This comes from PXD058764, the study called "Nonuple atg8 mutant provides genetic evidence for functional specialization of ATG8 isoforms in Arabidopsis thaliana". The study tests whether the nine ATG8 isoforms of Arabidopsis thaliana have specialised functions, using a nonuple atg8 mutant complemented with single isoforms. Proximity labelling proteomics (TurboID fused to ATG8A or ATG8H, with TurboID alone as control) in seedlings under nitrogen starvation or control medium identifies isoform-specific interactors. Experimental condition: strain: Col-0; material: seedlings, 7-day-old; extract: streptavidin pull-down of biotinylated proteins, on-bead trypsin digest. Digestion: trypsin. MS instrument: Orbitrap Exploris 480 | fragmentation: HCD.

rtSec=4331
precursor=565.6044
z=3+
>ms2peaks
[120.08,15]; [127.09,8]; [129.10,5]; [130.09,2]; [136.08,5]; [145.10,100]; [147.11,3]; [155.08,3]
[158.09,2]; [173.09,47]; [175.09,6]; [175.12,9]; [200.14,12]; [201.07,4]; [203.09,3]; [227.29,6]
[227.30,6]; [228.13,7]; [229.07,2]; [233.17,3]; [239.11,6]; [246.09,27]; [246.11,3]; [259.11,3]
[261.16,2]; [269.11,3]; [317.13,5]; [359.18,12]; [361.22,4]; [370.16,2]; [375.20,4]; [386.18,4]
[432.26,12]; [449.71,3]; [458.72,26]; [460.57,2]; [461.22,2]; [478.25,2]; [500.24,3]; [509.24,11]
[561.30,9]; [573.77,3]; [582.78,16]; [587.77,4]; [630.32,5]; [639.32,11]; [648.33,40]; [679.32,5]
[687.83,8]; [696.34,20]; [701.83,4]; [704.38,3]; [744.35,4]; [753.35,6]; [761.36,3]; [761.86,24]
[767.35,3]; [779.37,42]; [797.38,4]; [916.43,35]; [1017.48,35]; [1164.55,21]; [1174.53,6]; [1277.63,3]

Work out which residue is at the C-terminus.
Arginine, i.e. R.

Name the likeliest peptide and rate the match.
TAMNLFTHMSEASVR
Posterior probability: 99%
Could also be: none found

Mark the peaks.
175.12 y1 +R, 361.22 y3 +SV, 432.26 y4 +A, 561.30 y5 +E, 648.33 y6 +S, 1017.48 y9 +THM, 509.24 y9++, 1164.55 y10 +F, 582.78 y10++, 1277.63 y11 +L, 639.32 y11++, 696.34 y12++ +N, 761.86 y13++ +M, 797.38 y14++ +A, 173.09 b2 +TA, 779.37 b7, 916.43 b8 +H, 458.72 b8++, 158.09 y1-NH3, 630.32 y6-H2O, 500.24 y9-H2O++, 573.77 y10-H2O++, 687.83 y12-NH3++, 753.35 y13-NH3++, 155.08 b2-H2O, 761.36 b7-H2O, 449.71 b8-H2O++, 145.10 a2, 175.09 internal-AM-CO, 200.14 internal-NL-CO, 203.09 internal-AM, 228.13 internal-NL, 233.17 internal-LF-CO, 239.11 internal-TH, 246.09 internal-MN, 261.16 internal-LF, 269.11 internal-HM, 317.13 internal-AMN, 359.18 internal-MNL, 370.16 internal-THM, 375.20 internal-NLF, 386.18 internal-FTH, 120.08 imm. F

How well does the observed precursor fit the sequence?
Taking 565.6045 as the calculated m/z, the error equals -0.1 ppm.

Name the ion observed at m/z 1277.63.
At m/z 1277.63: y11, corresponding to the last 11 residues (LFTHMSEASVR), charge 1+.

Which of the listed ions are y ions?
y1, y3, y4, y5, y6, y9, y10, y11, y12, y13 and y14.

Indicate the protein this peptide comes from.
(thale cress) hypothetical protein (AT9943_LOCUS21765, A0A7G2FJE9), residues 1008 to 1022 (other genes whose proteins hold it: 4).